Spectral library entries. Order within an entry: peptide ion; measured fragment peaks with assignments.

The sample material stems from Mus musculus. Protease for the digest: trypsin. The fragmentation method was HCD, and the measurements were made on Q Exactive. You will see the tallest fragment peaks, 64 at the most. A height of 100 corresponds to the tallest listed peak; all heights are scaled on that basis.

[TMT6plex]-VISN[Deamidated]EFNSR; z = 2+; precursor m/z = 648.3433
- {"mz": 102.055, "i": 6} [imm E]
- {"mz": 110.072, "i": 15}
- {"mz": 112.087, "i": 10} [imm R-NH3]
- {"mz": 115.087, "i": 7}
- {"mz": 116.071, "i": 7}
- {"mz": 120.081, "i": 22} [imm F]
- {"mz": 136.076, "i": 5}
- {"mz": 158.093, "i": 17} [y_1-NH3]
- {"mz": 158.118, "i": 6}
- {"mz": 173.150, "i": 3}
- {"mz": 175.119, "i": 36} [y_1]
- {"mz": 176.160, "i": 8}
- {"mz": 186.076, "i": 3}
- {"mz": 186.154, "i": 3}
- {"mz": 188.160, "i": 11}
- {"mz": 199.071, "i": 3}
- {"mz": 230.170, "i": 100} [intact tag]
- {"mz": 245.125, "i": 2} [y_2-NH3]
- {"mz": 247.197, "i": 5}
- {"mz": 248.181, "i": 3}
- {"mz": 262.152, "i": 2} [y_2]
- {"mz": 273.212, "i": 2}
- {"mz": 288.203, "i": 2}
- {"mz": 301.244, "i": 23} [a_1]
- {"mz": 313.245, "i": 3}
- {"mz": 329.239, "i": 29} [b_1]
- {"mz": 342.142, "i": 2}
- {"mz": 345.198, "i": 7}
- {"mz": 358.228, "i": 3}
- {"mz": 359.213, "i": 2}
- {"mz": 376.239, "i": 2}
- {"mz": 376.276, "i": 21}
- {"mz": 401.288, "i": 5}
- {"mz": 414.328, "i": 2} [a_2]
- {"mz": 433.298, "i": 12}
- {"mz": 442.323, "i": 11} [b_2]
- {"mz": 447.313, "i": 7}
- {"mz": 473.257, "i": 5}
- {"mz": 473.329, "i": 6}
- {"mz": 523.263, "i": 12} [y_4]
- {"mz": 529.355, "i": 9} [b_3]
- {"mz": 534.345, "i": 3}
- {"mz": 546.272, "i": 3}
- {"mz": 547.366, "i": 5}
- {"mz": 563.346, "i": 3}
- {"mz": 634.295, "i": 5} [y_5-H2O]
- {"mz": 644.384, "i": 26} [b_4]
- {"mz": 652.305, "i": 46} [y_5]
- {"mz": 684.887, "i": 2}
- {"mz": 693.340, "i": 5}
- {"mz": 698.379, "i": 8}
- {"mz": 733.337, "i": 5}
- {"mz": 763.903, "i": 2}
- {"mz": 767.332, "i": 5} [y_6]
- {"mz": 773.424, "i": 7} [b_5]
- {"mz": 775.342, "i": 6}
- {"mz": 822.384, "i": 3}
- {"mz": 854.360, "i": 3} [y_7]
- {"mz": 898.295, "i": 9}
- {"mz": 967.446, "i": 7} [y_8]
- {"mz": 1120.511, "i": 2}
- {"mz": 1138.554, "i": 2}
- {"mz": 1140.558, "i": 3}
- {"mz": 1141.567, "i": 5}
Certainty: 0.99

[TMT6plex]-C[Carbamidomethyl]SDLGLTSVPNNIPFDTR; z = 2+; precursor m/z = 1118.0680
- {"mz": 102.056, "i": 3}
- {"mz": 110.072, "i": 13}
- {"mz": 112.087, "i": 4} [imm R-NH3]
- {"mz": 115.087, "i": 5}
- {"mz": 120.081, "i": 19} [imm F]
- {"mz": 136.076, "i": 13}
- {"mz": 138.056, "i": 3}
- {"mz": 158.092, "i": 4} [y_1-NH3]
- {"mz": 175.119, "i": 20} [y_1]
- {"mz": 176.160, "i": 12}
- {"mz": 188.160, "i": 5}
- {"mz": 201.123, "i": 3}
- {"mz": 217.082, "i": 4} [internal-DT]
- {"mz": 227.103, "i": 5}
- {"mz": 229.168, "i": 4}
- {"mz": 230.159, "i": 3}
- {"mz": 230.170, "i": 97} [intact tag]
- {"mz": 232.140, "i": 6}
- {"mz": 240.097, "i": 3}
- {"mz": 259.140, "i": 3} [y_2-NH3]
- {"mz": 276.167, "i": 100} [y_2]
- {"mz": 293.186, "i": 4}
- {"mz": 326.146, "i": 11} [internal-PNN]
- {"mz": 343.151, "i": 4}
- {"mz": 343.255, "i": 5}
- {"mz": 345.197, "i": 6}
- {"mz": 360.156, "i": 5} [internal-PFD]
- {"mz": 362.206, "i": 14} [a_1]
- {"mz": 376.276, "i": 45}
- {"mz": 377.239, "i": 5}
- {"mz": 390.201, "i": 10} [b_1]
- {"mz": 411.236, "i": 4}
- {"mz": 448.275, "i": 5}
- {"mz": 458.279, "i": 3}
- {"mz": 502.283, "i": 4}
- {"mz": 520.275, "i": 5}
- {"mz": 562.354, "i": 17}
- {"mz": 589.334, "i": 3}
- {"mz": 590.408, "i": 4}
- {"mz": 592.261, "i": 59} [b_3]
- {"mz": 619.293, "i": 3}
- {"mz": 635.315, "i": 14} [y_5]
- {"mz": 654.369, "i": 11}
- {"mz": 672.344, "i": 5}
- {"mz": 673.387, "i": 3}
- {"mz": 690.350, "i": 4}
- {"mz": 705.343, "i": 4} [b_4]
- {"mz": 716.378, "i": 8}
- {"mz": 727.904, "i": 15}
- {"mz": 762.366, "i": 13} [b_5]
- {"mz": 772.348, "i": 4}
- {"mz": 846.418, "i": 11}
- {"mz": 847.439, "i": 4}
- {"mz": 875.448, "i": 9} [b_6]
- {"mz": 880.461, "i": 14}
- {"mz": 951.496, "i": 3}
- {"mz": 959.497, "i": 16}
- {"mz": 976.497, "i": 4} [b_7]
- {"mz": 1045.515, "i": 5} [b_8-H2O]
- {"mz": 1046.516, "i": 10}
- {"mz": 1063.524, "i": 3} [b_8]
- {"mz": 1073.539, "i": 10} [y_9]
- {"mz": 1145.590, "i": 4}
- {"mz": 1147.616, "i": 4}
Certainty: 0.85
Other candidates: [TMT6plex]-C[Carbamidomethyl]SDLGLTSVNPNIPFDTR, probability 0.15